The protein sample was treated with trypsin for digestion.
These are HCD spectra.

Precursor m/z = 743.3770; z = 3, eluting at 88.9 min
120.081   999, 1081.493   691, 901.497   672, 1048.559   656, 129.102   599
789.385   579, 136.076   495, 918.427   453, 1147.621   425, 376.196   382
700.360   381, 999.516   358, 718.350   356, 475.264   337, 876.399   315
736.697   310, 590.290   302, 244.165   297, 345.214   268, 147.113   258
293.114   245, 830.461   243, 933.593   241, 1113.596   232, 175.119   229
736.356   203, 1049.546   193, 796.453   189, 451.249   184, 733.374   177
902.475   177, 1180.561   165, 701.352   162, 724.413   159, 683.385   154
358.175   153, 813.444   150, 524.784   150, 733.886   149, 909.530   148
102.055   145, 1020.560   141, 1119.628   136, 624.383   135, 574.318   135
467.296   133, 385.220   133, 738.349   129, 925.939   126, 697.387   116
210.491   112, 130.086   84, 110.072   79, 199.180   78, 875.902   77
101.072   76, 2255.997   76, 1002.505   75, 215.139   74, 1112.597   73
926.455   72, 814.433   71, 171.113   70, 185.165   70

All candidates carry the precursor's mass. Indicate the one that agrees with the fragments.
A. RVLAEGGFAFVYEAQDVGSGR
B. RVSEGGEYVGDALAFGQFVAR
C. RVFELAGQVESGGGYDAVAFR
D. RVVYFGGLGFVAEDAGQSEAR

Answer: A
In terms of matched b and y ions, the counts are 17 for A, 2 for B, 3 for C and 4 for D.

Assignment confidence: 99%
Fragment ions: 175.119 [y1]; 376.196 [y4]; 475.264 [y5]; 590.290 [y6]; 718.350 [y7]; 789.385 [y8]; 918.427 [y9]; 1081.493 [y10]; 1180.561 [y11]; 683.385 [b7]; 830.461 [b8]; 901.497 [b9]; 451.249 [b9²⁺]; 1048.559 [b10]; 524.784 [b10²⁺]; 1147.621 [b11]; 574.318 [b11²⁺]; 120.081 [b2-NH3²⁺]; 1020.560 [a10]; 1119.628 [a11]; 293.114 [internal-YE]; 101.072 [imm Q]; 102.055 [imm E]; 136.076 [imm Y]